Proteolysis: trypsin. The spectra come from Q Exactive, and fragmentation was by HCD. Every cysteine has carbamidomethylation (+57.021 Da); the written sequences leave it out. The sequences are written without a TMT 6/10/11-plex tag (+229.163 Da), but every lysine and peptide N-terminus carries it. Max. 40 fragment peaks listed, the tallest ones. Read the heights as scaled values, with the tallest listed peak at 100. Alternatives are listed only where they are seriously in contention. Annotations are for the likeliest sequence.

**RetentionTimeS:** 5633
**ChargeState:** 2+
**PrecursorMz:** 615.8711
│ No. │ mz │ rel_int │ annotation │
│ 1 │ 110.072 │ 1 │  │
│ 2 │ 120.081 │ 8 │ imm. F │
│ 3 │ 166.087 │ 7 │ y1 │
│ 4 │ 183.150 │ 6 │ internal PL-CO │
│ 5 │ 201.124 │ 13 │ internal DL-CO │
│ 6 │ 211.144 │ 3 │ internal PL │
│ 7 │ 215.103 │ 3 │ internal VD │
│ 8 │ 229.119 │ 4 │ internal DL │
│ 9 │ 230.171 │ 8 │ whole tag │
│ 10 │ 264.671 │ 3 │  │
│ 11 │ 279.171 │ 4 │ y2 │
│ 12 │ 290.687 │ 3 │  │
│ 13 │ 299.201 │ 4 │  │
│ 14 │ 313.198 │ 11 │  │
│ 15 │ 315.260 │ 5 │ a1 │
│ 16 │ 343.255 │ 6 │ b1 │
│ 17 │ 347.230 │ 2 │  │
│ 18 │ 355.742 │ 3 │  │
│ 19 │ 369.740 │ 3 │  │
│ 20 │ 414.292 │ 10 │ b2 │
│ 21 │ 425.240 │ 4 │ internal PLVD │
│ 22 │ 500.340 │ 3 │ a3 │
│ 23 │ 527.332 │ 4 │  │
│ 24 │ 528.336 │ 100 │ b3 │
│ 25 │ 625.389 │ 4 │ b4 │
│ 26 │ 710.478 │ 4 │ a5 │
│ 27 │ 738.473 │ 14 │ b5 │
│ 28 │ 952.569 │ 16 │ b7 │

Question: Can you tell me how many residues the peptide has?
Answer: It has 9 residues.

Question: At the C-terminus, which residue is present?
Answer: Phenylalanine (F)

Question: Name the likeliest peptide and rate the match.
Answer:
#1 IANPLVDLF, probability 0.99

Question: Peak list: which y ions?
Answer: y1 and y2.

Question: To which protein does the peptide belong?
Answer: Sorting nexin-1 (SNX1, I3K4V5), residues 176 to 184.

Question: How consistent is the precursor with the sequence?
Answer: We calculate m/z 615.8684, so the error is +4.4 ppm.